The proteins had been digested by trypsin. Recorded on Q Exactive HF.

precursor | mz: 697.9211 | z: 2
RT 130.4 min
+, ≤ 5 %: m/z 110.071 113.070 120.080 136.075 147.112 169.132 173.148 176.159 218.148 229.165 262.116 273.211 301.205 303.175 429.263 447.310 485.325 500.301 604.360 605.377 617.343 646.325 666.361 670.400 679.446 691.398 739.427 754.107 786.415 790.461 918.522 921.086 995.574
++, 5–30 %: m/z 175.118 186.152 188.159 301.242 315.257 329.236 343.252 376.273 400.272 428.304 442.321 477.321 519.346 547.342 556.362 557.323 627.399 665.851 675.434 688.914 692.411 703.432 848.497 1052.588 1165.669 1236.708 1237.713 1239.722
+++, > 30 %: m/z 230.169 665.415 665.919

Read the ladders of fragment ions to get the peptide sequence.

The precursor sits at m/z 697.9211 with charge 2+, so the neutral mass is 1393.828 Da.

The y series goes from the C-terminus, and its starting value is water plus a proton (19.018):
y1 376.273: +357.255 = K(+229.16)
y2 477.321: +101.048 = T
y3 605.377: +128.056 = Q
y4 692.411: +87.034 = S
y ion 848.497: +156.086 = a gap, perhaps R, or G + V
y ion 995.574: +147.077 = F
y ion 1052.588: +57.014 = G
Intact peptide (MH+) less the final y ion: 342.25 = L/I with the terminal +229.16

Start at 1.007 (a proton) and follow the b series from the N-terminus:
b1 343.252: +342.245 = L/I with the terminal +229.16
b2 400.272: +57.020 = G
b3 547.342: +147.070 = F
b4 604.360: +57.018 = G
b5 703.432: +99.072 = V
b6 790.461: +87.029 = S
b7 918.522: +128.061 = Q
Between the last b ion and the whole peptide (MH+ - H2O): 458.30 = a gap, perhaps K(+229.16) + T

Calculated mass 1393.833 Da; matched peptide [TMT6plex]-LGFGVSQTK[TMT6plex]. Telling L from I takes more than these masses.

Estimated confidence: 99%
Peaks accounted for:
376.273 y1+
477.321 y2+
605.377 y3+
692.411 y4+
848.497 y6+
995.574 y7+
1052.588 y8+
343.252 b1+
400.272 b2+
547.342 b3+
604.360 b4+
703.432 b5+
790.461 b6+
918.522 b7+
315.257 a1+
519.346 a3+
675.434 a5+
688.914 precursor-H2O++
262.116 internal GFG
120.080 F immonium
230.169 intact tag